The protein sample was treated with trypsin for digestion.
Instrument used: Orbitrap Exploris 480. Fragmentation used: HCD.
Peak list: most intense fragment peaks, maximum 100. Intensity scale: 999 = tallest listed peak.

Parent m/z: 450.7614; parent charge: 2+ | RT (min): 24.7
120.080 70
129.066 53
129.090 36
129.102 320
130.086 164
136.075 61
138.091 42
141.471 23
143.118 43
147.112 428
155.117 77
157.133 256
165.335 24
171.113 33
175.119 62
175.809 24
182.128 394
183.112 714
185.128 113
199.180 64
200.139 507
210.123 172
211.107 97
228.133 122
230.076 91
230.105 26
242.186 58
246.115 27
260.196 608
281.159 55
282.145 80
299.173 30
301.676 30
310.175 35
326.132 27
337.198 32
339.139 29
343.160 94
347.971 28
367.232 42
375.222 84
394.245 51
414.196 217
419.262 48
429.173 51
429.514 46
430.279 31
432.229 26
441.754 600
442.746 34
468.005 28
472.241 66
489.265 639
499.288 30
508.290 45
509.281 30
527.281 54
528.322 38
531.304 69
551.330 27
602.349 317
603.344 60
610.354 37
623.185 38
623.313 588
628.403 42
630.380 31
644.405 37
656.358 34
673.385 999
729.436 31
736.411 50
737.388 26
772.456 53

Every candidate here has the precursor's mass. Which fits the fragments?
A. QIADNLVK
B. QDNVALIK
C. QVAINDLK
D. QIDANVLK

Answer: C

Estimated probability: 0.99
Peak identities: 129.102 (y1-H2O) | 130.086 (y1-NH3) | 143.118 (internal VA-CO) | 147.112 (y1) | 157.133 (internal AI-CO) | 171.113 (internal VA) | 185.128 (internal AI) | 200.139 (a2) | 210.123 (b2-H2O) | 211.107 (b2-NH3) | 228.133 (b2) | 230.076 (internal ND) | 242.186 (y2-H2O) | 260.196 (y2) | 281.159 (b3-H2O) | 282.145 (b3-NH3) | 299.173 (b3) | 301.676 (y5²⁺) | 337.198 (y6²⁺) | 343.160 (internal IND) | 375.222 (y3) | 394.245 (b4-H2O) | 414.196 (internal AIND) | 441.754 (precursor-H2O²⁺) | 472.241 (y4-NH3) | 489.265 (y4) | 508.290 (b5-H2O) | 602.349 (y5) | 623.313 (b6-H2O) | 656.358 (y6-NH3) | 673.385 (y6) | 772.456 (y7)